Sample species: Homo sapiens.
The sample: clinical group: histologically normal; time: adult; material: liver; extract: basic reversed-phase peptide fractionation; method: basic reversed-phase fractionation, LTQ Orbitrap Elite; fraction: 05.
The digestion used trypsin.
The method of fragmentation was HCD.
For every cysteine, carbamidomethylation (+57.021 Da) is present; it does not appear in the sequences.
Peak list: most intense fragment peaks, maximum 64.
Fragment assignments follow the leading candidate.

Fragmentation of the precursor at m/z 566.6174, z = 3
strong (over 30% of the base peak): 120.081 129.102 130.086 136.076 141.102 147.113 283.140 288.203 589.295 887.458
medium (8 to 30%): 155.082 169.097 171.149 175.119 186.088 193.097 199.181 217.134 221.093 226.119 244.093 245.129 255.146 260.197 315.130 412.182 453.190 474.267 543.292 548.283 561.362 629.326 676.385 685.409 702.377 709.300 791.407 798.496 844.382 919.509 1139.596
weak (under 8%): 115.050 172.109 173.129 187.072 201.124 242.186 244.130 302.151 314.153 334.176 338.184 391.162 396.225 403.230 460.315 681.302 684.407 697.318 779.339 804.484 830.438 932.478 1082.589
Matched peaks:
147.113 y1 +K
260.197 y2 +L
460.315 y4 +SL
561.362 y5 +T
676.385 y6 +D
804.484 y7 +K
919.509 y8 +D
1139.596 y10 +GY
169.097 b2 +PA
226.119 b3 +G
283.140 b4 +G
412.182 b5 +E
779.339 b8 +FGY
129.102 y1-H2O
130.086 y1-NH3
242.186 y2-H2O
141.102 a2
255.146 a4
115.050 int GG
173.129 int SL-CO
186.088 int AGG
187.072 int GE
193.097 int GY-CO
201.124 int SL
221.093 int GY
244.093 int GGE
244.130 int DK
315.130 int AGGE
391.162 int GGEF
120.081 immonium F
136.076 immonium Y
Leading candidate: PAGGEFGYDKDTSLLK 0.99
Mods: none
Theoretical neutral mass: 1696.8308 Da
Error: -0.3 ppm
From protein: Death-associated protein kinase 1 (DAPK1, P53355)
Position in protein: 897-912
Observed mass: 1696.830 Da